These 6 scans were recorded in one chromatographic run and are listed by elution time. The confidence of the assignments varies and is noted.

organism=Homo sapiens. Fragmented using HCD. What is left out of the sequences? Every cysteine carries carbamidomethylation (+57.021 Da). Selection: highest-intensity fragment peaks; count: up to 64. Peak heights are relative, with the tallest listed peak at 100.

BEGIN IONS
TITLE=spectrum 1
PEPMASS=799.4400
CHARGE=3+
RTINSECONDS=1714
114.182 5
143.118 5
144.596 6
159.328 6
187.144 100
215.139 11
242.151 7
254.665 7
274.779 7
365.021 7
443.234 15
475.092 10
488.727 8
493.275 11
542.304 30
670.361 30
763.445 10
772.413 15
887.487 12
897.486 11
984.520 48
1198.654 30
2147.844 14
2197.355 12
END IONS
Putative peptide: [Acetyl]-SYIFSNSKTKTLSGGIKVNGPR
Chance of being right: 60%
Close rivals: n/a
Neutral mass: 2395.298 Da
Fragment ions: 443.234 [y4], 542.304 [y5], 1198.654 [p^2]

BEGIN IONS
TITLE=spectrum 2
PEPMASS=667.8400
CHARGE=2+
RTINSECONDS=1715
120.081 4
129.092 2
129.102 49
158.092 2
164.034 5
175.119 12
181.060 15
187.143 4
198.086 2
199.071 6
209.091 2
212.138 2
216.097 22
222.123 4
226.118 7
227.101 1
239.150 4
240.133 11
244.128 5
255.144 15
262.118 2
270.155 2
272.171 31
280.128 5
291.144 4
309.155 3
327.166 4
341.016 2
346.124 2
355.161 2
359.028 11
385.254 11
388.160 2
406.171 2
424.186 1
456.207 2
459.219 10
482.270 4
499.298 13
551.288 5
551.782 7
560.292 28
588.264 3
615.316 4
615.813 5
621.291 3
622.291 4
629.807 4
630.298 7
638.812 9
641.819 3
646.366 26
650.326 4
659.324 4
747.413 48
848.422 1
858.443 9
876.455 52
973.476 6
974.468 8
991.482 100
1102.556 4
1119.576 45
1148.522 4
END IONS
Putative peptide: SQKDETFNLPR
Chance of being right: 99%
Close rivals: n/a
Share of listed intensity explained: 72% | Protein match: Guanylate-binding protein 1 (GBP1, P32455) | Neutral mass: 1333.665 Da
Fragment ions: 120.081 [imm. F], 158.092 [y1-17], 175.119 [y1], 198.086 [b2-18], 199.071 [b2-17], 216.097 [b2], 244.128 [int. KD], 255.144 [y2-17], 262.118 [int. FN], 272.171 [y2], 327.166 [b3-17], 346.124 [int. DET], 385.254 [y3], 459.219 [b4], 482.270 [y4-17], 499.298 [y4], 551.288 [y9-18^2], 551.782 [y9-17^2], 560.292 [y9^2], 588.264 [b5], 615.316 [y10-18^2], 615.813 [y10-17^2], 646.366 [y5], 659.324 [p-17^2], 747.413 [y6], 858.443 [y7-18], 876.455 [y7], 973.476 [y8-18], 991.482 [y8], 1102.556 [y9-17], 1119.576 [y9]

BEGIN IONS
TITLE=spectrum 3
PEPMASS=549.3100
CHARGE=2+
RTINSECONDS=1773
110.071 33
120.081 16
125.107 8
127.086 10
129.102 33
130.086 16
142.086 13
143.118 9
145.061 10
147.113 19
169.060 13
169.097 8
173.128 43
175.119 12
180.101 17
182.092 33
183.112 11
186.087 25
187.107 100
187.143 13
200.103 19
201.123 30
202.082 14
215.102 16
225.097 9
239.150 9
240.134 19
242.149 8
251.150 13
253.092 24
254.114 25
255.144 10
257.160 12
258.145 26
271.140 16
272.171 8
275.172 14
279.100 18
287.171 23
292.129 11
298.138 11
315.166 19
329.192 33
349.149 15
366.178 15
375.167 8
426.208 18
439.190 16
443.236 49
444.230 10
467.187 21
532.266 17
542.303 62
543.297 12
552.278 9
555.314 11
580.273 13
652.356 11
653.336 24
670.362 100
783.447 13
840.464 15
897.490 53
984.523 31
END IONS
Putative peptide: LSGGIQVNGPR
Chance of being right: 90%
Close rivals: n/a
Share of listed intensity explained: 48% | Protein match: Guanylate-binding protein 1 (GBP1, P32455) | Neutral mass: 1096.605 Da
Fragment ions: 145.061 [int. SG], 173.128 [a2], 175.119 [y1], 183.112 [b2-18], 201.123 [b2], 202.082 [int. SGG], 240.134 [b3-18], 242.149 [int. IQ], 255.144 [y2-17], 258.145 [b3], 271.140 [int. VNG], 272.171 [y2], 287.171 [a4], 315.166 [b4], 329.192 [y3], 426.208 [y4-17], 443.236 [y4], 542.303 [y5], 653.336 [y6-17], 670.362 [y6], 783.447 [y7], 840.464 [y8], 897.490 [y9], 984.523 [y10]

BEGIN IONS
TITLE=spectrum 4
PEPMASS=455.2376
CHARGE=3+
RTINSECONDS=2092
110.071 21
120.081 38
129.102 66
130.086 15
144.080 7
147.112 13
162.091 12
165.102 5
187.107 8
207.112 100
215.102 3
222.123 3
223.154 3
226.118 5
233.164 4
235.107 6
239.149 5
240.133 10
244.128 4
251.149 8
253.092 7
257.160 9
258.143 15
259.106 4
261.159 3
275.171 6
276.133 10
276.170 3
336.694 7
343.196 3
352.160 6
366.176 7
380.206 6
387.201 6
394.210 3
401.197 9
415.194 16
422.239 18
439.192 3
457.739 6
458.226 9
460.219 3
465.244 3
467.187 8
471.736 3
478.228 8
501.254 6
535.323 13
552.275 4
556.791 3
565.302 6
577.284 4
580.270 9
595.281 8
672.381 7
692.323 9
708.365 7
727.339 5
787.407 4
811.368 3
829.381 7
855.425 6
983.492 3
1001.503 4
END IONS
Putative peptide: SFKDVDHLFQK
Chance of being right: 99%
Close rivals: n/a
Share of listed intensity explained: 80% | Neutral mass: 1362.691 Da
Fragment ions: 110.071 [imm. H], 120.081 [imm. F], 129.102 [y1-18], 130.086 [y1-17], 147.112 [y1], 187.107 [int. DV-28], 207.112 [a2], 215.102 [int. DV], 223.154 [int. HL-28], 233.164 [int. LF-28], 235.107 [b2], 244.128 [int. KD], 251.149 [int. HL], 253.092 [int. DH], 257.160 [y2-18], 258.143 [y2-17], 261.159 [int. LF], 275.171 [y2], 276.133 [int. FQ], 276.170 [int. FK], 336.694 [y5^2], 343.196 [int. KDV], 352.160 [int. VDH], 366.176 [int. DHL], 394.210 [y6^2], 415.194 [b7^2], 422.239 [y3], 458.226 [int. KDVD], 460.219 [b4-18], 465.244 [int. VDHL], 467.187 [int. DVDH], 471.736 [b8^2], 478.228 [b4], 501.254 [y8^2], 535.323 [y4], 556.791 [y9-17^2], 565.302 [y9^2], 672.381 [y5], 692.323 [b6], 787.407 [y6], 811.368 [b7-18], 829.381 [b7], 983.492 [y8-18], 1001.503 [y8]

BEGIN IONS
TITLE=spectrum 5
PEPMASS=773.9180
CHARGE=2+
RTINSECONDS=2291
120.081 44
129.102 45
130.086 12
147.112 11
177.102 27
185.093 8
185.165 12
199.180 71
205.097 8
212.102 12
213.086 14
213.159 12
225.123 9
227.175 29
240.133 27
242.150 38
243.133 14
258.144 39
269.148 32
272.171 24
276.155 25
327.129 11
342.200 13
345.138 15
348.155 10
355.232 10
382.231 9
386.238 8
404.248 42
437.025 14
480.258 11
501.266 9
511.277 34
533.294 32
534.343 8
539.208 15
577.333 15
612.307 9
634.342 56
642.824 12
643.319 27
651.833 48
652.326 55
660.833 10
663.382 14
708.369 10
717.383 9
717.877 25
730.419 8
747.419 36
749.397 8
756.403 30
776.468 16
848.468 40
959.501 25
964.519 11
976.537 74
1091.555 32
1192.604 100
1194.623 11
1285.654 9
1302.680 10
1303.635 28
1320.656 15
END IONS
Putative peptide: ILQTDQTLTEKEK
Chance of being right: 99%
Close rivals: n/a
Share of listed intensity explained: 63% | Protein match: Guanylate-binding protein 1 (GBP1, P32455) | Neutral mass: 1545.821 Da
Fragment ions: 129.102 [y1-18], 130.086 [y1-17], 147.112 [y1], 199.180 [a2], 227.175 [b2], 242.150 [int. LQ], 258.144 [y2-18], 276.155 [y2], 327.129 [int. QTD-18], 345.138 [int. QTD], 355.232 [b3], 386.238 [y3-18], 404.248 [y3], 480.258 [y8-17^2], 533.294 [y4], 634.342 [y5], 651.833 [y11-18^2], 652.326 [y11-17^2], 660.833 [y11^2], 708.369 [y12-18^2], 717.383 [y12^2], 747.419 [y6], 848.468 [y7], 959.501 [y8-17], 976.537 [y8], 1091.555 [y9], 1192.604 [y10], 1303.635 [y11-17], 1320.656 [y11]

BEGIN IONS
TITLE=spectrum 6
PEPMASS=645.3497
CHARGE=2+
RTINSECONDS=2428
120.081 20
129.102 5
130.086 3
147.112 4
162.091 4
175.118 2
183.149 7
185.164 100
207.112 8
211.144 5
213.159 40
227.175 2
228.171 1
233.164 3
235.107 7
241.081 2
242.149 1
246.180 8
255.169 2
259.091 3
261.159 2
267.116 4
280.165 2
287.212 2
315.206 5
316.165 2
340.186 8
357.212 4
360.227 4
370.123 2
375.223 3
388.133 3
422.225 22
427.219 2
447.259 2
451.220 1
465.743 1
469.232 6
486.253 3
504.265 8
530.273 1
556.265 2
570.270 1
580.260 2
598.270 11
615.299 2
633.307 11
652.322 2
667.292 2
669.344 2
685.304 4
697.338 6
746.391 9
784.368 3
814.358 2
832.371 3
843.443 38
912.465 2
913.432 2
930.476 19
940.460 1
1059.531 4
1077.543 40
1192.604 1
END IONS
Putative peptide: VIFSPLEEEVK
Chance of being right: 99%
Close rivals: n/a
Share of listed intensity explained: 89% | Neutral mass: 1288.685 Da
Fragment ions: 120.081 [imm. F], 129.102 [y1-18], 130.086 [y1-17], 147.112 [y1], 183.149 [int. PL-28], 185.164 [a2], 207.112 [int. FS-28], 211.144 [int. PL], 213.159 [b2], 228.171 [y2-18], 233.164 [int. IF-28], 235.107 [int. FS], 241.081 [int. EE-18], 246.180 [y2], 259.091 [int. EE], 261.159 [int. IF], 340.186 [int. PLE], 357.212 [y3-18], 360.227 [b3], 370.123 [int. EEE-18], 375.223 [y3], 388.133 [int. EEE], 422.225 [y7^2], 427.219 [int. SPLE], 447.259 [b4], 465.743 [y8^2], 469.232 [int. PLEE], 486.253 [y4-18], 504.265 [y4], 530.273 [y9-18^2], 598.270 [int. PLEEE], 615.299 [y5-18], 633.307 [y5], 697.338 [int. PLEEEV], 746.391 [y6], 843.443 [y7], 912.465 [y8-18], 930.476 [y8], 1059.531 [y9-18], 1077.543 [y9]